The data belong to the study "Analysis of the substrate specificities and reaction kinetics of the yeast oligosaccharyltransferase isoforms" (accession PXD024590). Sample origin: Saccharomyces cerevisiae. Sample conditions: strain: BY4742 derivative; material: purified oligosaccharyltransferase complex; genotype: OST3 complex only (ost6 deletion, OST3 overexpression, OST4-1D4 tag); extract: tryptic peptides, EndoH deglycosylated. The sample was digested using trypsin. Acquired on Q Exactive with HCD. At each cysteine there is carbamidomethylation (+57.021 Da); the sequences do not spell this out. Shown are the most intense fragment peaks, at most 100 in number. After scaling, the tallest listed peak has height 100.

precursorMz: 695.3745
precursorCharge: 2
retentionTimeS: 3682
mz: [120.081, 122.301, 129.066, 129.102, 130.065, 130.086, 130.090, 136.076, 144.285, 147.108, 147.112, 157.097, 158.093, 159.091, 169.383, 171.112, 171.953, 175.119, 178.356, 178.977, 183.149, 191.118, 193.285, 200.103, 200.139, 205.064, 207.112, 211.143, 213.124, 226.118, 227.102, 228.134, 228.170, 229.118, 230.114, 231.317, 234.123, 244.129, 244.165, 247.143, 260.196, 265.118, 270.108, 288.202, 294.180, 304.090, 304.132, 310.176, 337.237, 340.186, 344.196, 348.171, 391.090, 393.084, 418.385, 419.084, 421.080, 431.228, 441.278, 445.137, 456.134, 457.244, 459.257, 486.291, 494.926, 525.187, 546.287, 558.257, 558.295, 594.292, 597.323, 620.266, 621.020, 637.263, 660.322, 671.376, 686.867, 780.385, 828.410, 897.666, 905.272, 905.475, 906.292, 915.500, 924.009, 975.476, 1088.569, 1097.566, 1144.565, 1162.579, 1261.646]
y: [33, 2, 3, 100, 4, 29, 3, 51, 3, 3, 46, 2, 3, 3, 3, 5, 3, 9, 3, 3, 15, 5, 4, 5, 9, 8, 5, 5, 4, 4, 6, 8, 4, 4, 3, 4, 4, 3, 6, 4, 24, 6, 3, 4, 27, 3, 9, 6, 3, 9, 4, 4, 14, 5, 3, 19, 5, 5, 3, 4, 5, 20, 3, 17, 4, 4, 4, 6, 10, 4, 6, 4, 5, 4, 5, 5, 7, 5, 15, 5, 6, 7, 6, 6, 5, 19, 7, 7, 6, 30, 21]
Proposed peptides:
* KVEQSFLTYFK | 99%
Mods: none
Calculated mass: 1388.7340 Da
Intensity explained: 49%
Organism: Saccharomyces cerevisiae
Order not fixed by the main ion series: E3-Q4, S5-F6
Fragment annotation: 120.081 = imm(F), 129.102 = y1-H2O, 130.086 = y1-NH3, 136.076 = imm(Y), 147.112 = y1, 211.143 = b2-NH3, 228.170 = b2, 294.180 = y2, 340.186 = b3-NH3, 457.244 = y3, 558.295 = y4, 671.376 = y5, 686.867 = precursor-NH3++, 905.475 = y7, 915.500 = b8-H2O, 1144.565 = y9-H2O, 1162.579 = y9, 1261.646 = y10